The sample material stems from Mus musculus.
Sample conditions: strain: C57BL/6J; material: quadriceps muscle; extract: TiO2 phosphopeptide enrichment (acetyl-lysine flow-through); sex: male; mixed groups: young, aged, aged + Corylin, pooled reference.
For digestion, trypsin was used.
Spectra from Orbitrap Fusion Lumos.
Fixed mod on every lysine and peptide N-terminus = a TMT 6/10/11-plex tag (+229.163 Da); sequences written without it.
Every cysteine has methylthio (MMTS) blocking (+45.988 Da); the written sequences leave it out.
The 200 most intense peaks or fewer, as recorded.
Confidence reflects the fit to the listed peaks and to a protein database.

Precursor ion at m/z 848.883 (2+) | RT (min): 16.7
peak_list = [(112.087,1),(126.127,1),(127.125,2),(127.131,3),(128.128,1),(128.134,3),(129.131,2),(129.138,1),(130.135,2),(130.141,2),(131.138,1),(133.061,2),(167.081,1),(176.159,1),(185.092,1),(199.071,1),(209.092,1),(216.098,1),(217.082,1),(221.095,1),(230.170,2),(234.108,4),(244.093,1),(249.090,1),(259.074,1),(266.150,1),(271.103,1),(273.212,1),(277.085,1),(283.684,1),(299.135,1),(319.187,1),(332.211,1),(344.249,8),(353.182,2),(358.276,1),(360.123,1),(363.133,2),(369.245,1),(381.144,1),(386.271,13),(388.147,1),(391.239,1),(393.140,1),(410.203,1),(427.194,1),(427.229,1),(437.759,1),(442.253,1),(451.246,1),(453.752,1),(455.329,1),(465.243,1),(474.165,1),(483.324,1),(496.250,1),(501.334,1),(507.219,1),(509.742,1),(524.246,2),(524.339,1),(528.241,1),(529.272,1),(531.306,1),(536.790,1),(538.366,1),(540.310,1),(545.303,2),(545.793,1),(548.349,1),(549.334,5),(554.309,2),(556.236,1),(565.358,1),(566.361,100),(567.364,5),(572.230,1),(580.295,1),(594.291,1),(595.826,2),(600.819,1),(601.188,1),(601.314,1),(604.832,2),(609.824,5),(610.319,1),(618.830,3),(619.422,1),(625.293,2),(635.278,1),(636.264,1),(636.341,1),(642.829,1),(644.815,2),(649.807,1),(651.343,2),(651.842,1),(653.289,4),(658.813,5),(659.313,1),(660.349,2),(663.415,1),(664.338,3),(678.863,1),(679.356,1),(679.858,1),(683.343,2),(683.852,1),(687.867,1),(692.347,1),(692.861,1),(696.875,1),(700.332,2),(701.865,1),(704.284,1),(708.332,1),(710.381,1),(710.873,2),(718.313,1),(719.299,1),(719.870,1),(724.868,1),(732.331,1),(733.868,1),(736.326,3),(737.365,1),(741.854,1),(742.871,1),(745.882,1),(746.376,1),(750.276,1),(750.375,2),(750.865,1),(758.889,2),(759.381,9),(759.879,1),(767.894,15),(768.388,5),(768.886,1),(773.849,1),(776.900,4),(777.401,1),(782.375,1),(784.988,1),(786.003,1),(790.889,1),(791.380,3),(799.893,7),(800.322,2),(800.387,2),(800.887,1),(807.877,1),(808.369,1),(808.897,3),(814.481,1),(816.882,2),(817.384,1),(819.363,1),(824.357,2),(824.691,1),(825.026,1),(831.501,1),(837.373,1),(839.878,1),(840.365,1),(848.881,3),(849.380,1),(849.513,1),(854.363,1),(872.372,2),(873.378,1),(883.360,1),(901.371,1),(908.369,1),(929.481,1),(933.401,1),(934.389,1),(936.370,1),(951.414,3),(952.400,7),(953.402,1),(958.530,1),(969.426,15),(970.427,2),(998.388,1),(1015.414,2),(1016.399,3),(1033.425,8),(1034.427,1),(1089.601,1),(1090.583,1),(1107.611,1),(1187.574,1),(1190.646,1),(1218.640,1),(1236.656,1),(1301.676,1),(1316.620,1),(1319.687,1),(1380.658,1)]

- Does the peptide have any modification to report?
  Yes. Mods: phosphorylation on T3 and oxidation on M11.

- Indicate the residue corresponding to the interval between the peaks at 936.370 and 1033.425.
  Taking the difference yields 97.055, in agreement with proline (P), residue mass 97.053.

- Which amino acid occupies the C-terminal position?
  Asparagine, written N.

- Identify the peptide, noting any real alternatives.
  RPT(ph)PPASGNEM(ox)TN [99%]

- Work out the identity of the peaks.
  112.087 [imm(R-NH3)]; 126.127 [reporter]; 127.125 [reporter]; 127.131 [reporter]; 128.128 [reporter]; 128.134 [reporter]; 129.131 [reporter]; 129.138 [reporter]; 130.135 [reporter]; 130.141 [reporter]; 131.138 [reporter]; 133.061 [y(1)]; 216.098 [y(2)-H2O]; 217.082 [y(2)-NH3]; 221.095 [internal M(ox)T-CO]; 230.170 [tag ion]; 234.108 [y(2)]; 244.093 [internal NE]; 249.090 [internal M(ox)T]; 259.074 [internal EM(ox)-H2O]; 266.150 [internal PPA]; 277.085 [internal EM(ox)]; 353.182 [internal PPAS]; 358.276 [a(1)]; 363.133 [y(3)-H2O]; 381.144 [y(3)]; 386.271 [b(1)]; 388.147 [internal SGNE]; 410.203 [internal PPASG]; 427.194 [internal PASGN]; 455.329 [a(2)]; 465.243 [b(6)++]; 483.324 [b(2)]; 524.246 [internal PPASGN]; 545.303 [b(9)-H3PO4++]; 556.236 [internal PASGNE]; 566.361 [b(3)-H3PO4]; 567.364 [b(3)-H3PO4 13C]; 594.291 [b(9)++]; 609.824 [b(10)-H3PO4++]; 636.341 [a(3)]; 649.807 [b(10)-H2O++]; 658.813 [b(10)++]; 659.313 [b(10)++ 13C]; 663.415 [b(4)-H3PO4]; 664.338 [b(3)]; 683.343 [b(11)-H3PO4++]; 704.284 [y(7)-CH4SO]; 732.331 [b(11)++]; 733.868 [b(12)-H3PO4++]; 750.276 [y(7)-H2O]; 773.849 [b(12)-H2O++]; 799.893 [precursor-H3PO4++]; 800.387 [precursor-H3PO4++ 13C]; 800.887 [precursor-H3PO4++ 13C2]; 816.882 [precursor-CH4SO++]; 817.384 [precursor-CH4SO++ 13C]; 831.501 [b(6)-H3PO4]; 839.878 [precursor-H2O++]; 840.365 [precursor-NH3++]; 848.881 [precursor++]; 849.380 [precursor++ 13C]; 872.372 [y(9)-CH4SO]; 873.378 [y(9)-CH4SO 13C]; 929.481 [b(6)]; 936.370 [y(9)]; 969.426 [y(10)-CH4SO]; 970.427 [y(10)-CH4SO 13C]; 1015.414 [y(10)-H2O]; 1016.399 [y(10)-NH3]; 1033.425 [y(10)]; 1034.427 [y(10) 13C]; 1089.601 [b(9)-H3PO4]; 1187.574 [b(9)]; 1218.640 [b(10)-H3PO4]; 1316.620 [b(10)]

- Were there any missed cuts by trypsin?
  The peptide contains none.

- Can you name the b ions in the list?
  b1, b2, b3, b6, b9, b10 and b11.

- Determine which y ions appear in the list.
  y1, y2, y3, y9 and y10.

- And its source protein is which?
  Isoform 2 of Voltage-dependent L-type calcium channel subunit beta-1 (Cacnb1, Q8R3Z5-2), residues 203 to 215; number of other genes with the same peptide: 4.